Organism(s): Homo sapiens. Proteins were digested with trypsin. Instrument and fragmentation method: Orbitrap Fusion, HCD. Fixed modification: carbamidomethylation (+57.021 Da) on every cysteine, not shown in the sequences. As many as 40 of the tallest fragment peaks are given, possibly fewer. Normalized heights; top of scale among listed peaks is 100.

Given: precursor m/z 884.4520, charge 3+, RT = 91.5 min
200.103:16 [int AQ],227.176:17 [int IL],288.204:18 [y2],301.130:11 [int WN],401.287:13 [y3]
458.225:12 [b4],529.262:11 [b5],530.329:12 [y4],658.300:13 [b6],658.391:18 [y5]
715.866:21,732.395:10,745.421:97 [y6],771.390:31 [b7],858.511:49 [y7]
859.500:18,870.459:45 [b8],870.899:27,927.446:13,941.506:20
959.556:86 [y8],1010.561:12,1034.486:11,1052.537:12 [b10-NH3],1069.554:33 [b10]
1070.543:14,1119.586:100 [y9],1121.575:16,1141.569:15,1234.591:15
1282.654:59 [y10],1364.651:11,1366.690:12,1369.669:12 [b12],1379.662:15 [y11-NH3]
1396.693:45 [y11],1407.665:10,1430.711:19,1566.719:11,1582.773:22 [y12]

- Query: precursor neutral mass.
  The neutral mass is 2650.334 Da, from (m/z − 1.00728) × 3.

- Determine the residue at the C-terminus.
  The residue is arginine (R).

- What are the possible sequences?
  #1 VDKDAELVAQWNYCTLSQEILR - firm, 99%

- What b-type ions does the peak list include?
  b4, b5, b6, b7, b8, b10 and b12.

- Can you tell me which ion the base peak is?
  The identity of the m/z 1119.586 peak is y9: the last 9 residues (CTLSQEILR), charge 1+.

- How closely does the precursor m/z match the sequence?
  Theoretical m/z 884.4426; mass error +10.6 ppm.

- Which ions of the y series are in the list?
  y2, y3, y4, y5, y6, y7, y8, y9, y10, y11 and y12.